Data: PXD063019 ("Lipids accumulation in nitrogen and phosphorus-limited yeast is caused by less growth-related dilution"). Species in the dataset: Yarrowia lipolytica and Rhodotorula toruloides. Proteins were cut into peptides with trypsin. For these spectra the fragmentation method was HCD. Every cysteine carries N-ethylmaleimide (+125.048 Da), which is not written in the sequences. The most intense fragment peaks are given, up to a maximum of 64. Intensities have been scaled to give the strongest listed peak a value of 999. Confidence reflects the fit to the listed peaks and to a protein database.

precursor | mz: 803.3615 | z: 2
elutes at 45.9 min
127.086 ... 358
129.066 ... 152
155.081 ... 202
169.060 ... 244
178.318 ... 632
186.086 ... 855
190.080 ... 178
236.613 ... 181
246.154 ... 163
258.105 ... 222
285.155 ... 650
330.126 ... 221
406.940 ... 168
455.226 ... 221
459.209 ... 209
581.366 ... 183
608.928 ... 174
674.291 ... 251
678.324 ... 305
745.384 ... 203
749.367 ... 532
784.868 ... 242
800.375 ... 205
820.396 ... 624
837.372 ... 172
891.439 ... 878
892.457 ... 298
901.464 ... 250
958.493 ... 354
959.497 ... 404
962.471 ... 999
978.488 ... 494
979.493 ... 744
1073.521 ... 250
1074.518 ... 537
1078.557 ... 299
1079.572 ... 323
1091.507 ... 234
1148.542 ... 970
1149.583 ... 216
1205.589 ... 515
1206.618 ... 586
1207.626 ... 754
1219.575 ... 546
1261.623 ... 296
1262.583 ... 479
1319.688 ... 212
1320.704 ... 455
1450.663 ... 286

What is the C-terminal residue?
R, that is, arginine.

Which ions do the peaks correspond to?
129.066: b2
258.105: b3
285.155: int. AAAA
678.324: y6
749.367: y7
820.396: y8
891.439: y9
962.471: y10
1073.521: y11-H2O
1091.507: y11
1148.542: y12
1219.575: y13

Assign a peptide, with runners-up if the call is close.
GAEEAGEAAAASMEGVR [99%]

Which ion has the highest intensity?
That's y10 at m/z 962.471, in other words the last 10 residues (AAAASMEGVR), charge 1+.

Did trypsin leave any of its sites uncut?
No site was missed.

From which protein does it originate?
Ctf8-domain containing protein (AAT19DRAFT_12755, A0A2T0ACK2, Rhodotorula toruloides), residues 53 to 69.